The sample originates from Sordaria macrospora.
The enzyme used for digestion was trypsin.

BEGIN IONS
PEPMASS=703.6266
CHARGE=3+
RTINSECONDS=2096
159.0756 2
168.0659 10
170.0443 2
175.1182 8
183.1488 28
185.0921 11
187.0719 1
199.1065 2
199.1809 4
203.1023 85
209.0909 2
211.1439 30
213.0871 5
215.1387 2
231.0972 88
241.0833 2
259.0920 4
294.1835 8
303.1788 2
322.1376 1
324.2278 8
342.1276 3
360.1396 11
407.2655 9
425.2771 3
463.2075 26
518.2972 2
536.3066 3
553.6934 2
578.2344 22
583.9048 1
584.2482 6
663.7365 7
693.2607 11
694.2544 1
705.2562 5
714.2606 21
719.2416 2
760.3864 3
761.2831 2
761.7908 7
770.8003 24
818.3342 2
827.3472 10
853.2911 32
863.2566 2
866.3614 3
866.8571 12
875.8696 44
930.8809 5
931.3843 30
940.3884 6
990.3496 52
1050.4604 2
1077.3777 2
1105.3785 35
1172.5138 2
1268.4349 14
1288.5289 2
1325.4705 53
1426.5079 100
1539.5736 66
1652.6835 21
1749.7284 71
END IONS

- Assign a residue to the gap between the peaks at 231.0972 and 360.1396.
  Taking the difference yields 129.0424, in agreement with glutamate (E), residue mass 129.0426.

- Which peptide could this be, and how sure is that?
  TEEPLLTGYDHC(cam)DDC(cam)QR [near certain]

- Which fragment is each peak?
  m/z 159.0756: int. TG
m/z 175.1182: y1
m/z 183.1488: int. PL-CO
m/z 203.1023: a2
m/z 211.1439: int. PL
m/z 213.0871: b2-H2O
m/z 215.1387: int. LT
m/z 231.0972: b2
m/z 241.0833: int. EE-H2O
m/z 259.0920: int. EE
m/z 303.1788: y2
m/z 322.1376: int. TGY
m/z 324.2278: int. PLL
m/z 342.1276: b3-H2O
m/z 360.1396: b3
m/z 425.2771: int. PLLT
m/z 463.2075: y3
m/z 578.2344: y4
m/z 693.2607: y5
m/z 761.7908: y12-NH3++
m/z 818.3342: y13-NH3++
m/z 853.2911: y6
m/z 866.3614: y14-H2O++
m/z 866.8571: y14-NH3++
m/z 930.8809: y15-H2O++
m/z 931.3843: y15-NH3++
m/z 990.3496: y7
m/z 1105.3785: y8
m/z 1268.4349: y9
m/z 1325.4705: y10
m/z 1426.5079: y11
m/z 1652.6835: y13
m/z 1749.7284: y14